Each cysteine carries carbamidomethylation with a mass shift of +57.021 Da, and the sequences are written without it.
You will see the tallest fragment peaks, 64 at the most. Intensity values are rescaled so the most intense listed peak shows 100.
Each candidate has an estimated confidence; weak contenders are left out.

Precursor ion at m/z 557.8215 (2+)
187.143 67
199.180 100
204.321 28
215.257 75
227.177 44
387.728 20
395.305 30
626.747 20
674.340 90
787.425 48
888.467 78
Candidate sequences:
1. LLTLGWQQR	90%
Elemental formula: C51H83N15O13; Explained intensity: 60%; Order not fixed by the main ion series: G5-R9
Assignments: 674.340 -> y5 | 787.425 -> y6 | 888.467 -> y7 | 227.177 -> b2 | 199.180 -> a2

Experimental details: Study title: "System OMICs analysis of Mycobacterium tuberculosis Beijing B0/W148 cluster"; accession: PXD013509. Source organism: Mycobacterium tuberculosis. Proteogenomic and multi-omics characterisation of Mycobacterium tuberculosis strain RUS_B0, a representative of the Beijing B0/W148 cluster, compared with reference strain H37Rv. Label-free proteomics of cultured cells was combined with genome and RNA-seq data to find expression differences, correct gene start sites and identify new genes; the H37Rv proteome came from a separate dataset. The sample: material: cells; medium: Middlebrook 7H9 with OADC; extract: whole-cell lysate, in-gel trypsin digest. The protein sample was treated with trypsin for digestion. MS instrument: Q Exactive.